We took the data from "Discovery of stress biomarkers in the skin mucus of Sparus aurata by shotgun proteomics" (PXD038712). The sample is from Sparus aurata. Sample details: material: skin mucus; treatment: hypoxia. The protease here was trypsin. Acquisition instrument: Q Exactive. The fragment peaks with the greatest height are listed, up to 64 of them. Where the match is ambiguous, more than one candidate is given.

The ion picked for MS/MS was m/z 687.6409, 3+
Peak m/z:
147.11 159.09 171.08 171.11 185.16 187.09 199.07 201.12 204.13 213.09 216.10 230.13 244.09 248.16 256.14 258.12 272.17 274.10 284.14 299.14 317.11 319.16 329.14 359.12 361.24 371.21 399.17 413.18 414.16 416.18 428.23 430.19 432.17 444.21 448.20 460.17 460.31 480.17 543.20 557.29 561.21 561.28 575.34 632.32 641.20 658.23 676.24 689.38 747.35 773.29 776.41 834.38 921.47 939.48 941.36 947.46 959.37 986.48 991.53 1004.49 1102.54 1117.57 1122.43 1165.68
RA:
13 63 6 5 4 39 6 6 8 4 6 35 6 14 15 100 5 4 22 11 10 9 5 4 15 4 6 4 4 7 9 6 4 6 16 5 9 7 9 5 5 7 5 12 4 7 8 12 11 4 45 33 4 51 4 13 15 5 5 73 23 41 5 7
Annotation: 147.11: y1, 159.09: imm(W), 199.07: b2-H2O, 248.16: y2, 317.11: SND internal, 329.14: NDV internal, 359.12: NED internal, 361.24: y3, 399.17: DPW internal, 414.16: b4-H2O, 416.18: SNDV internal, 432.17: b4, 460.17: TNED internal, 460.31: y4, 480.17: YSND internal, 543.20: b5-H2O, 561.21: b5, 575.34: y5, 658.23: b6-H2O, 676.24: b6, 689.38: y6, 773.29: b7, 776.41: y7, 921.47: y8-H2O, 939.48: y8, 941.36: b8-H2O, 959.37: b8, 1102.54: y9, 1122.43: b9
Call: ESTNEDPWYYSNDVLTK 99%
Formula: C91H129N21O34 | Error: -0.1 ppm | Explained intensity: 40% | Bond coverage: 13 of 16 | Protein's organism: Sparus aurata
Probably co-isolated: AWIGLSDAIEDGK (2+), giving 204.13: y2, 258.12: b2, 319.16: y3, 371.21: b3, 428.23: b4, 448.20: y4, 561.28: y5, 632.32: y6, 747.35: y7, 834.38: y8, 947.46: y9, 1004.49: y10, 1117.57: y11